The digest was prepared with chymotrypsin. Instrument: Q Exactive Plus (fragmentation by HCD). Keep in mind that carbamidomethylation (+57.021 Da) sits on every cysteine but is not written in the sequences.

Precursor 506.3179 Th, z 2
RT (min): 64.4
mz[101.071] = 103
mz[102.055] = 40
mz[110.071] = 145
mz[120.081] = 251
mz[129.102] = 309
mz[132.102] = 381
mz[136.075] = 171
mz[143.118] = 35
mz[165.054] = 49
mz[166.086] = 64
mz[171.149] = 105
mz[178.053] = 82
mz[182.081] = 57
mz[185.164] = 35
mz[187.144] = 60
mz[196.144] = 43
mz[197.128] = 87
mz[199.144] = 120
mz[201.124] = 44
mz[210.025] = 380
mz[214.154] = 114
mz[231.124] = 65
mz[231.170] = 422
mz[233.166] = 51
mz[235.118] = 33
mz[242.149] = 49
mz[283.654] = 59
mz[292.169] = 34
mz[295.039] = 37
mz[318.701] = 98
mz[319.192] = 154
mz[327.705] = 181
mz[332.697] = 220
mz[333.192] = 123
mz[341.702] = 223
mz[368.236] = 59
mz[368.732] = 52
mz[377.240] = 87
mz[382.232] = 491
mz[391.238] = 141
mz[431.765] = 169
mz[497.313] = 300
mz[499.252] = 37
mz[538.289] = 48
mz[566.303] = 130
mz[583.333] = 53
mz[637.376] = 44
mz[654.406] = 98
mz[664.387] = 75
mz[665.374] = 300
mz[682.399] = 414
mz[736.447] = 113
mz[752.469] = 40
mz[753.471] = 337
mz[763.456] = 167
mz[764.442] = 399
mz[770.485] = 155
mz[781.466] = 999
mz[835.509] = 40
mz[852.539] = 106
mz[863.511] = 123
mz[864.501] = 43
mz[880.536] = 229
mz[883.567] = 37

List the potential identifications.
QLQRGVVVL
Reliability: high, 99%
Could also be: none found

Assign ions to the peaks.
781.47 = b7; 382.23 = b7-H2O++; 231.17 = y2; 682.40 = b6; 764.44 = b7-NH3; 132.10 = y1; 753.47 = a7; 665.37 = b6-NH3; 497.31 = parent-H2O++; 880.54 = b8; 341.70 = b6++; 332.70 = b6-H2O++; 431.77 = b8-H2O++; 763.46 = b7-H2O; 770.49 = y7; 391.24 = b7++; 566.30 = b5-NH3; 863.51 = b8-NH3; 333.19 = b6-NH3++; 199.14 = int(VV); 214.15 = a2; 852.54 = a8; 171.15 = int(VV-CO); 101.07 = a1; 654.41 = a6; 664.39 = b6-H2O; 283.65 = b5-NH3++; 583.33 = b5; 242.15 = b2; 883.57 = y8; 292.17 = b5++

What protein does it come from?
Aldo-keto reductase family 1 member C1 (AKR1C1, Q04828), residues 260 to 268; it is shared, with other genes numbering 4.

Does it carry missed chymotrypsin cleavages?
1: after L2.

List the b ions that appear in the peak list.
b2, b5, b6, b7 and b8.